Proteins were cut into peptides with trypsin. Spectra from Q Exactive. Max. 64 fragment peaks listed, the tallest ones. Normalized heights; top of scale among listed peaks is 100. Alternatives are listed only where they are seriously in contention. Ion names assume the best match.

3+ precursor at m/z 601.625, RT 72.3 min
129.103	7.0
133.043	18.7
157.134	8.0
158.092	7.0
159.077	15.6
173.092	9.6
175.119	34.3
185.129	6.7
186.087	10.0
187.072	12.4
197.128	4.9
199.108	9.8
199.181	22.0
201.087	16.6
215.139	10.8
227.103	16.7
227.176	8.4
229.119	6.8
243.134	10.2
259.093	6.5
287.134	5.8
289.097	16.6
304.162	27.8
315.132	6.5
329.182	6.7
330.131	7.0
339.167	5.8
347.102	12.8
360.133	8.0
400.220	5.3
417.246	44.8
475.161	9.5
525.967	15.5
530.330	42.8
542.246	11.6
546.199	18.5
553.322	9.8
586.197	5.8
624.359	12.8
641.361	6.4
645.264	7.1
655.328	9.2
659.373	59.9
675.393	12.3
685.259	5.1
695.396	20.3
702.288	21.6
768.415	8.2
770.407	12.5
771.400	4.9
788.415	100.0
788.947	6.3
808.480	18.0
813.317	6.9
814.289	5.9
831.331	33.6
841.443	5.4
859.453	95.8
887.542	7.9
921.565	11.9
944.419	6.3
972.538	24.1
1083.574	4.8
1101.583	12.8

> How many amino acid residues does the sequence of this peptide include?
The peptide is 16 residues long.

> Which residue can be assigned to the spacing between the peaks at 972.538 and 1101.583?
Peak-to-peak difference 129.045; matches glutamate (E), residue mass 129.043.

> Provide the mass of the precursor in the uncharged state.
From (m/z − 1.00728) × 3 we get 1801.853 Da.

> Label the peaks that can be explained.
175.119 y1 +R
304.162 y2 +E
417.246 y3 +L
530.330 y4 +L
659.373 y5 +E
788.415 y6 +E
859.453 y7 +A
972.538 y8 +L
1101.583 y9 +E
187.072 b2 +DA
347.102 b3 +C(cam)
475.161 b4 +Q
546.199 b5 +A
702.288 b7 +GV
831.331 b8 +E
944.419 b9 +L
158.092 y1-NH3
287.134 y2-NH3
400.220 y3-NH3
641.361 y5-H2O
770.407 y6-H2O
841.443 y7-H2O
1083.574 y9-H2O
586.197 b6-NH3
685.259 b7-NH3
813.317 b8-H2O
159.077 a2
157.134 int. LA-CO
173.092 int. AE-CO
185.129 int. LA
201.087 int. AE
215.139 int. EL-CO
229.119 int. VE
243.134 int. EL
259.093 int. EE
289.097 int. C(cam)Q
330.131 int. AEE
360.133 int. AC(cam)Q
133.043 Imm-C(cam)
771.400 y6-H2O+i

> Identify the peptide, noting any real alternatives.
DAC(cam)QAGVELAEELLER
Confidence: very strong, 99%
Apparently also in the isolation window: LLPELSDIIIAAHQLR/3 at m/z 601.36, with b2 227.176, y4 553.322, y5 624.359, y6 695.396, b7 768.415, y7 808.480, y8 921.565